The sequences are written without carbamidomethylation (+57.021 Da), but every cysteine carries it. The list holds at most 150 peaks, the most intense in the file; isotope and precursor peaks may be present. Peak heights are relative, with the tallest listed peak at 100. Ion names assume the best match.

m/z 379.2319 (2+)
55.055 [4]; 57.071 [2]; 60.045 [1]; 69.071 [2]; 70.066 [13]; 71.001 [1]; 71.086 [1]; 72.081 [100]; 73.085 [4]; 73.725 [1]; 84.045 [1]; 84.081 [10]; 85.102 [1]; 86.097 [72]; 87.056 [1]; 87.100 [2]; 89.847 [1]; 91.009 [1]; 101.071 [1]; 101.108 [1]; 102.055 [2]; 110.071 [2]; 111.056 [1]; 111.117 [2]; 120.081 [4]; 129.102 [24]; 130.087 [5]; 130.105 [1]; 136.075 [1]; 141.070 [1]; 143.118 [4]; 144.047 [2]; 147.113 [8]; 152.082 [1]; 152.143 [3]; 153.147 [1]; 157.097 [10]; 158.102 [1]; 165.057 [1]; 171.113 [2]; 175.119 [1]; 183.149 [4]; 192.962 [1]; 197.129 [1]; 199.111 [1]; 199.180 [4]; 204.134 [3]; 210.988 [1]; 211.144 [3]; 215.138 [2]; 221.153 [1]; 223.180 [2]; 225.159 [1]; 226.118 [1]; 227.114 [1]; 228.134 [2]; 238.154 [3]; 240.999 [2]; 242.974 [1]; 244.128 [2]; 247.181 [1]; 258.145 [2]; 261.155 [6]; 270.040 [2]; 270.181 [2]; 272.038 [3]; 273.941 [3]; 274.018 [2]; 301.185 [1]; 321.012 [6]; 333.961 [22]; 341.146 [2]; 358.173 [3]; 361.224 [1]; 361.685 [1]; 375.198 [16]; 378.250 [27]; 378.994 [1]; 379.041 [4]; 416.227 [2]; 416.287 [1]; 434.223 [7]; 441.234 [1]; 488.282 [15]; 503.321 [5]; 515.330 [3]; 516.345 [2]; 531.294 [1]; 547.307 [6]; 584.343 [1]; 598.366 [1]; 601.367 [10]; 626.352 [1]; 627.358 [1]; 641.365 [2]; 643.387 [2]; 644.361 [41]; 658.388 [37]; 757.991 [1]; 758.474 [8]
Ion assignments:
- y(1) +K, 147.11
- y(2) +N, 261.16
- y(3) +N, 375.20
- y(4) +I, 488.28
- y(5) +L, 601.37
- y(5) 2+, 301.19
- y(6) +G, 658.39
- b(2) +VG, 157.10
- b(3) +L, 270.18
- y(1)-NH3, 130.09
- y(2)-NH3, 244.13
- y(3)-NH3, 358.17
- y(5)-NH3, 584.34
- y(6)-NH3, 641.37
- a(2), 129.10
- int(GL-CO), 143.12
- int(GL), 171.11
- int(IN), 228.13
- V immonium, 72.08
- K-NH3 immonium, 84.08
- L/I immonium, 86.10
- N immonium, 87.06
- K immonium, 101.11
- V immonium isotope, 73.09
- L/I immonium isotope, 87.10
- a(2) isotope, 130.11
- b(2) isotope, 158.10
Match: VGLINNK (prob. 0.99)
Modified residues: none
Formula: C33H60N10O10
Theoretical neutral mass: 756.4494 Da
Cleavages seen: 6 of 6
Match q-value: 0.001
Observed mass: 756.449 Da
Residues the ladder does not order: none

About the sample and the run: Derived from Flavobacterium johnsoniae. Sample details: strain: CJ1827 (streptomycin-resistant derivative of ATCC 17061); material: cell lysate; medium: Casitone Yeast Extract (CYE); extract: anti-GFP co-immunoprecipitation after DSSO cross-linking. Digest: trypsin. For these measurements the instrument was Q Exactive Plus. Processing: isotope clusters collapsed and converted to charge 1; other peaks left as measured.